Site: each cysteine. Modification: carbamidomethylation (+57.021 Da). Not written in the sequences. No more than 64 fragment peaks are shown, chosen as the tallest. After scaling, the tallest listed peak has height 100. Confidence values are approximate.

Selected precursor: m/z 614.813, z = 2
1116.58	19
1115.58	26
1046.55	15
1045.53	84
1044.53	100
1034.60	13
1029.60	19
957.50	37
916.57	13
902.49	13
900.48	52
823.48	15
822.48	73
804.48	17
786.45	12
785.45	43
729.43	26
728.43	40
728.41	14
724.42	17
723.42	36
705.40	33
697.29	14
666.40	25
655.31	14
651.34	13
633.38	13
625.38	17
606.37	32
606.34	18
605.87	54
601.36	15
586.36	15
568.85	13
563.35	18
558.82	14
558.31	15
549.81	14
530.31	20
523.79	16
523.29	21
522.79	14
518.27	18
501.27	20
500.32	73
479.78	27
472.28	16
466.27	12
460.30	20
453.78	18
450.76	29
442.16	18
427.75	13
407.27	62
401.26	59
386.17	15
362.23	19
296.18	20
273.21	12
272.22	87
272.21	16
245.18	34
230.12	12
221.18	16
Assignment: IASGN(+0.98)GDLVEPR (98%)
Modified residues: deamidation on N5; Formula: C51H85N15O20; Monoisotopic mass: 1227.6095 Da; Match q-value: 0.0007; Organism: Saccharomyces cerevisiae; Neutral mass: 1227.611 Da; Residues whose order the peaks leave open: D7-L8, E10-R12
Assignments:
1116.58	19 = y11 13C
1115.58	26 = y11
1046.55	15 = unassigned
1045.53	84 = y10 13C
1044.53	100 = y10
1034.60	13 = unassigned
1029.60	19 = unassigned
957.50	37 = y9
916.57	13 = unassigned
902.49	13 = unassigned
900.48	52 = y8
823.48	15 = unassigned
822.48	73 = unassigned
804.48	17 = unassigned
786.45	12 = y7 13C
785.45	43 = y7
729.43	26 = unassigned
728.43	40 = y6
728.41	14 = unassigned
724.42	17 = unassigned
723.42	36 = unassigned
705.40	33 = unassigned
697.29	14 = unassigned
666.40	25 = unassigned
655.31	14 = unassigned
651.34	13 = unassigned
633.38	13 = unassigned
625.38	17 = unassigned
606.37	32 = unassigned
606.34	18 = unassigned
605.87	54 = precursor-H2O(2+)
601.36	15 = unassigned
586.36	15 = unassigned
568.85	13 = unassigned
563.35	18 = unassigned
558.82	14 = unassigned
558.31	15 = y11(2+)
549.81	14 = unassigned
530.31	20 = unassigned
523.79	16 = unassigned
523.29	21 = unassigned
522.79	14 = y10(2+)
518.27	18 = unassigned
501.27	20 = unassigned
500.32	73 = y4
479.78	27 = unassigned
472.28	16 = unassigned
466.27	12 = unassigned
460.30	20 = unassigned
453.78	18 = unassigned
450.76	29 = y8(2+)
442.16	18 = unassigned
427.75	13 = unassigned
407.27	62 = unassigned
401.26	59 = y3
386.17	15 = unassigned
362.23	19 = unassigned
296.18	20 = unassigned
273.21	12 = unassigned
272.22	87 = unassigned
272.21	16 = b3 or y2
245.18	34 = unassigned
230.12	12 = unassigned
221.18	16 = unassigned

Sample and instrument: Organism(s): Saccharomyces cerevisiae. The sample: strain: BY4741; material: isolated vacuoles; genotype: vps35 deletion; time: stationary phase. The protease here was trypsin. MS2 resolution: low (0.5 m/z tolerance).